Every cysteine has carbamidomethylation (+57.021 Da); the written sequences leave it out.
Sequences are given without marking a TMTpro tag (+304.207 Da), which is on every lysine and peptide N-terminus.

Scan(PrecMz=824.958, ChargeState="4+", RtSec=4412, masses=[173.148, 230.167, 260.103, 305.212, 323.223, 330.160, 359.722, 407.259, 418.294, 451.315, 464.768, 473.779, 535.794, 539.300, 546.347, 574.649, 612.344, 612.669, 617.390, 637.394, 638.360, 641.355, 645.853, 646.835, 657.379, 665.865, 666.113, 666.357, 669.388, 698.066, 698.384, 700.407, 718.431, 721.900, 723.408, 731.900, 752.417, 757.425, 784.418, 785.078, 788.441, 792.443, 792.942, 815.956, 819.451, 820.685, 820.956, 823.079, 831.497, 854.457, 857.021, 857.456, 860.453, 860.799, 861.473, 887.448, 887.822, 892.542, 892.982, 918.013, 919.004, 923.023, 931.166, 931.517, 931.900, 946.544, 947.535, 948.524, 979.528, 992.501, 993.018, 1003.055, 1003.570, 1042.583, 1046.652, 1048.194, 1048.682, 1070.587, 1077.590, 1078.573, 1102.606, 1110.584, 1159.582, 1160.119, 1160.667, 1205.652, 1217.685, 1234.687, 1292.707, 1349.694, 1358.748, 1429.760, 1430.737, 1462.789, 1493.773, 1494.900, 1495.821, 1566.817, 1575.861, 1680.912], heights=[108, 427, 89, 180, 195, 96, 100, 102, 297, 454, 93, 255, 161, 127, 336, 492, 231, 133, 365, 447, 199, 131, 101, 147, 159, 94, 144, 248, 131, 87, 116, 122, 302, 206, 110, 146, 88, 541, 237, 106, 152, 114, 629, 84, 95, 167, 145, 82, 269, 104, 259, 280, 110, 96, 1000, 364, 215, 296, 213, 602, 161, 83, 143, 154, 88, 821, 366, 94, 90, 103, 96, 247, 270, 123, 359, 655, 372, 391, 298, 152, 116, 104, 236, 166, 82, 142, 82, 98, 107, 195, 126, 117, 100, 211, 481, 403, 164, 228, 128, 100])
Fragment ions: int. MQ (260.103), intact tag (305.212), b1+ (418.294), y1+ (451.315), b2+ (546.347), y9+++ (574.649), y10+++ (612.344), b3+ (617.390), y2+ (637.394), y5++ (657.379), y13+++ (698.066), b4+ (718.431), y6++ (721.900), y3+ (752.417), y7++ (757.425), y15+++ (784.418), y8++ (792.942), parent-NH3++++ (820.685), y17+++ (860.453), y9++ (861.473), y10++ (918.013), b15-H2O++ (919.004), b6+ (946.544), b16++ (992.501), y12++ (1003.055), b7+ (1077.590), b8+ (1205.652), b10+ (1349.694), b11+ (1462.789), y7-H2O+ (1495.821), b12+ (1575.861)
Top hit: LQATLDMQSGIIHAAEEKDWK 90%
Modifications: only the fixed ones
Chemical formula: C128[13C]21H241N31[15N]6O43S
Share of listed intensity explained: 43%
Cleavages seen: 18 of 20

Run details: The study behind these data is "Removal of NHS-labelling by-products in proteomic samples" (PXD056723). Species listed for the study: Homo sapiens and Bos taurus. Protease: trypsin. Measured on Orbitrap Ascend (HCD).